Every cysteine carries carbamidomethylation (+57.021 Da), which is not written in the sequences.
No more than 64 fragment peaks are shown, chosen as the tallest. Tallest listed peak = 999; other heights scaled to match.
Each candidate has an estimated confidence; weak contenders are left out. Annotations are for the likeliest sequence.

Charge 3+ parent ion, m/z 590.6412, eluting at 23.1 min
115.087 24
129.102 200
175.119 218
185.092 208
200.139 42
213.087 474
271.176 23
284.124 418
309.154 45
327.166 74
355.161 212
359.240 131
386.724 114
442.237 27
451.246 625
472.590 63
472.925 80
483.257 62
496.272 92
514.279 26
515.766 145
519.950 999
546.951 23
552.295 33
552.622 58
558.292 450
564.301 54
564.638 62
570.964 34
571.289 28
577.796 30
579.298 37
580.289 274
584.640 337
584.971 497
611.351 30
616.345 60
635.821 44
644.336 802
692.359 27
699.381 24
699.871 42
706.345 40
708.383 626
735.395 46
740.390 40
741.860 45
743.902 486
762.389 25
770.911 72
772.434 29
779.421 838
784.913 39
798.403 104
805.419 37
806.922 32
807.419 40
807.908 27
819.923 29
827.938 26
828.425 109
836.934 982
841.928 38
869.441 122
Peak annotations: 175.119 y(1), 359.240 y(3), 616.345 y(5), 386.724 y(6)++, 451.246 y(7)++, 515.766 y(8)++, 580.289 y(9)++, 644.336 y(10)++, 708.383 y(11)++, 743.902 y(12)++, 496.272 y(12)+++, 779.421 y(13)++, 519.950 y(13)+++, 836.934 y(14)++, 558.292 y(14)+++, 213.087 b(2), 284.124 b(3), 355.161 b(4), 483.257 b(5), 611.351 b(6), 740.390 b(7), 869.441 b(8), 577.796 b(10)++, 706.345 b(12)++, 741.860 b(13)++, 798.403 b(14)++, 271.176 y(2)-NH3, 442.237 y(7)-H2O++, 571.289 y(9)-H2O++, 635.821 y(10)-NH3++, 699.381 y(11)-H2O++, 699.871 y(11)-NH3++, 735.395 y(12)-NH3++, 770.911 y(13)-NH3++, 828.425 y(14)-NH3++, 185.092 a(2), 327.166 a(4), 584.640 parent-H2O+++, 584.971 parent-NH3+++, 200.139 int(AK)
Call: PDAAKKEEERQEALR (almost certain)
Chemical formula: C73H124N24O27 | Precursor error: -2.8 ppm | Backbone bonds with an ion: 13 of 14 | From protein: Complexin-1 (CPLX1, O14810) | Residues: 28-42 | Taxon: Homo sapiens | Observed mass: 1768.902 Da | Residues the ladder does not order: Q11-E12

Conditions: The sample was prepared from Homo sapiens. Fragmentation was carried out by HCD.